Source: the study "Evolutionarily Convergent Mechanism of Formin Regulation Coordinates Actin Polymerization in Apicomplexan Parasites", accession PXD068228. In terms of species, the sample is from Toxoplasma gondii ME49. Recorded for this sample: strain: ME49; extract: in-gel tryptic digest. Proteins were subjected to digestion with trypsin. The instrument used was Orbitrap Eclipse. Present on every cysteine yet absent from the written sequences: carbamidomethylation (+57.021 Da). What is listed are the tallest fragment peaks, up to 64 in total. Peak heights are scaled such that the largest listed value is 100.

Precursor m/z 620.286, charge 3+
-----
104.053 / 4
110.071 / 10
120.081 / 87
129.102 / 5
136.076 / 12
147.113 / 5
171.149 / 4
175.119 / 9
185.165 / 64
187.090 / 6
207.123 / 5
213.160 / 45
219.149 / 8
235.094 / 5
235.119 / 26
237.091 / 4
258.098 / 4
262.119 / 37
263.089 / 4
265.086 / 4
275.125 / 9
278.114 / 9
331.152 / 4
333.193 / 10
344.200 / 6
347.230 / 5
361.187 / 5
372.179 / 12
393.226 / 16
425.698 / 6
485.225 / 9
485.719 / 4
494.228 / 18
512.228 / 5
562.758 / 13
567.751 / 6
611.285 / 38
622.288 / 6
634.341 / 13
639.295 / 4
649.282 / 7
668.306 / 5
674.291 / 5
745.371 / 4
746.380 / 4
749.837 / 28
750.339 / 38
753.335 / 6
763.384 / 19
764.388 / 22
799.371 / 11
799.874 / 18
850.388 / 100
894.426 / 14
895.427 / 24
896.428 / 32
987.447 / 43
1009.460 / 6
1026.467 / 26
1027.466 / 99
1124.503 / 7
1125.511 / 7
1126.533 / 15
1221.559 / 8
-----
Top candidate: GGFVYNPHHPNMDFAR
Reliability: confident
Chemical formula: C84H115N25O22S
Explained intensity: 57%
Bond coverage: 11 of 15
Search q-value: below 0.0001
Taxon: Toxoplasma gondii
Matched peaks: y1 (175.119), y3 (393.226), y5 (639.295), y6 (753.335), y7 (850.388), y7^2 (425.698), y8 (987.447), y8^2 (494.228), y9 (1124.503), y9^2 (562.758), y10 (1221.559), y10^2 (611.285), y11^2 (668.306), y12^2 (749.837), y13^2 (799.371), b3 (262.119), b4 (361.187), b9 (1009.460), y8-H2O^2 (485.225), y8-NH3^2 (485.719), a4 (333.193), int PH-CO (207.123), int PH (235.119), int HH (275.125), int YN (278.114), int PHH (372.179), int YNPH (512.228), imm. M (104.053), imm. H (110.071), imm. F (120.081), imm. Y (136.076), y12^2 isotope (750.339), y13^2 isotope (799.874), y9 isotope (1125.511)
Probably mixed in: IVMMEATDTVK [z=2] - y1 (147.113), b2 (213.160), b3 (344.200), y3 (347.230), y6 (634.341), y7 (763.384), y8 (894.426)